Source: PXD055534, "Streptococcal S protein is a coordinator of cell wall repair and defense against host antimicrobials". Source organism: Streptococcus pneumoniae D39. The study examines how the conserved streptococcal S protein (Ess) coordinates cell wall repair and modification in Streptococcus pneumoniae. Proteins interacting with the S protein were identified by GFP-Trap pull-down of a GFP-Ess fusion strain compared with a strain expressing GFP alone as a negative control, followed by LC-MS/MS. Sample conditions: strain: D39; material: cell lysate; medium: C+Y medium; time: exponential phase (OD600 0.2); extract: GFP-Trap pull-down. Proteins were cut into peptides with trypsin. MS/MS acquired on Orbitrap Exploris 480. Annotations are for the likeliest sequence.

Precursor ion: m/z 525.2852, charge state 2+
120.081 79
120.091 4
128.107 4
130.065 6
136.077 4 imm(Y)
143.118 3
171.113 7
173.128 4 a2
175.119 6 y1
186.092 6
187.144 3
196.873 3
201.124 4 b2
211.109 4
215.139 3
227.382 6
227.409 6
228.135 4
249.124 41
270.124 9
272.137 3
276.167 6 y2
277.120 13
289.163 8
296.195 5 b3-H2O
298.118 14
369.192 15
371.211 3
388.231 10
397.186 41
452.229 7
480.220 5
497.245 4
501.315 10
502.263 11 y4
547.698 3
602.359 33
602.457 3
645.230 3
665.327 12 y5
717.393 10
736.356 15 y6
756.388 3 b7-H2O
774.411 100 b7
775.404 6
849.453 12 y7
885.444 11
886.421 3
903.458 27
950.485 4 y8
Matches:
1. VTLAYPETR, probability 99%
Mass error: +0.5 ppm
Intensity explained: 31%
Cleavages seen: 7 of 8
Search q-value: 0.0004
Protein match: Orotate phosphoribosyltransferase (pyrE, Q04LJ2)
Location: 41-49
Species: Streptococcus pneumoniae
Order not shown by the fragments: P6-E7
Likely co-fragmented peptide: FEGDTLVNR, charge 2, m/z 525.76; its peaks: 277.120 is b2; 289.163 is y2; 388.231 is y3; 501.315 is y4; 602.359 is y5; 717.393 is y6; 903.458 is y8